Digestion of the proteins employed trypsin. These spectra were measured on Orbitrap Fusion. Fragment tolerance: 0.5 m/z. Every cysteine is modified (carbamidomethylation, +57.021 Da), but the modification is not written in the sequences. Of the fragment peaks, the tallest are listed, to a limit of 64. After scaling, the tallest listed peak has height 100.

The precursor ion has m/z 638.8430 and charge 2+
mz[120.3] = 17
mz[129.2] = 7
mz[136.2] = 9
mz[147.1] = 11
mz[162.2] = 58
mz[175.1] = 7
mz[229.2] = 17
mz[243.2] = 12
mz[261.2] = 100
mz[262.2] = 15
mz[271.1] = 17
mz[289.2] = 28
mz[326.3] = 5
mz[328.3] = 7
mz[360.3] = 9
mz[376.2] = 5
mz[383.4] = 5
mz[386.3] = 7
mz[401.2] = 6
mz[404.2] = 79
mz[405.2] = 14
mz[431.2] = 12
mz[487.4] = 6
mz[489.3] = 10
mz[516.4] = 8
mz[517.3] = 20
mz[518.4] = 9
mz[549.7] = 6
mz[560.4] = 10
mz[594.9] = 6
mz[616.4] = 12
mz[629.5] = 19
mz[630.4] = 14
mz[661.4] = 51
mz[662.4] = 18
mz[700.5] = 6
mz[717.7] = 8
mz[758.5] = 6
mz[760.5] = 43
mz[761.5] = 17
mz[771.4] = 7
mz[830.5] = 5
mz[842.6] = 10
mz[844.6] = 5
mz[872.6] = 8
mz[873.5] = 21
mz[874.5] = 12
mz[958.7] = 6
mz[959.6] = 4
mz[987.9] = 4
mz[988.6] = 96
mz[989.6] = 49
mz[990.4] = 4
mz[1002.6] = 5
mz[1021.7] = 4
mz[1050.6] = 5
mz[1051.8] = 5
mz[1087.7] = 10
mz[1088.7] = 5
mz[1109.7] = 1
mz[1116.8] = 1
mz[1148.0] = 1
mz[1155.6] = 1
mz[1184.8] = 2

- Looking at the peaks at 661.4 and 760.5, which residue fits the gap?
  Peak-to-peak difference 99.1; matches valine (V), residue mass 99.1.

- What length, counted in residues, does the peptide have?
  Number of residues: 11.

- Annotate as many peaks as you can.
  120.3 immonium F; 129.2 y1-18; 147.1 y1; 162.2 a1; 243.2 y2-18; 261.2 y2 or a2; 271.1 b2-18; 289.2 b2; 360.3 y3; 376.2 a3; 386.3 b3-18; 404.2 b3; 405.2 b3 M+1; 431.2 y4; 489.3 a4; 517.3 b4; 518.4 b4 M+1; 560.4 y5; 616.4 b5; 661.4 y6; 662.4 y6 M+1; 760.5 y7; 761.5 y7 M+1; 873.5 y8; 874.5 y8 M+1; 988.6 y9; 989.6 y9 M+1; 1087.7 y10; 1088.7 y10 M+1

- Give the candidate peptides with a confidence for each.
  [Acetyl]-FVDLVTEAVNK [fairly high, 85%]

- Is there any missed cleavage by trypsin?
  Count: 0.

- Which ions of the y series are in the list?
  y1, y3, y4, y5, y6, y7, y8, y9 and y10.

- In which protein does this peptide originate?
  Tripeptidyl-peptidase 2 (TPP2, F4JVN6), residues 449 to 459 (not unique: other genes encoding it, 3).

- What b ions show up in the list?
  b2, b3, b4 and b5.